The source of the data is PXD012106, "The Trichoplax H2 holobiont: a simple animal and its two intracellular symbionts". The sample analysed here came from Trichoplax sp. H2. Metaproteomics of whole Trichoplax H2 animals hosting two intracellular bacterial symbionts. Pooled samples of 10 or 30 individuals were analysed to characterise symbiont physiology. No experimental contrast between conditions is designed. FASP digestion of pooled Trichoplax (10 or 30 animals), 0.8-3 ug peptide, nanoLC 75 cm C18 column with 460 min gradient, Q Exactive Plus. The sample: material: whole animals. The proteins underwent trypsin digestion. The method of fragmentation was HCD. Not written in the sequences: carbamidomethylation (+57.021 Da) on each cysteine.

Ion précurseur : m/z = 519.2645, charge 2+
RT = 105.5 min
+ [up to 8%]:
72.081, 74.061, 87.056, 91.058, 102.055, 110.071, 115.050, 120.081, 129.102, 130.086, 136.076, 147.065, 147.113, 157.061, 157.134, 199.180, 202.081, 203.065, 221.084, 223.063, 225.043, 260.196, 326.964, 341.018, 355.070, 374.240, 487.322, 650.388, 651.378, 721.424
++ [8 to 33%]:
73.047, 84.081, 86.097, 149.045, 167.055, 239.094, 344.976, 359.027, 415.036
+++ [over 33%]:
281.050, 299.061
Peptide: GGSDAYINIK
How sure: 0.90
Molecular formula: C45H72N12O16
Calculated monoisotopic mass: 1036.5189 Da
Intensity explained: 15%
Bond coverage: 8 of 9
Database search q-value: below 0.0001
From protein: Uncharacterized protein (TRIADDRAFT_25747, B3RY05)
Protein positions: 215-224
Identified fragments: 86.097 -> immonium L/I, 84.081 -> immonium K-NH3, 129.102 -> y1-H2O, 147.113 -> y1, 650.388 -> y5, 721.424 -> y6, 130.086 -> y1-NH3, 374.240 -> y3, 136.076 -> immonium Y, 487.322 -> y4, 115.050 -> b2, 260.196 -> y2, 87.056 -> a2, 202.081 -> b3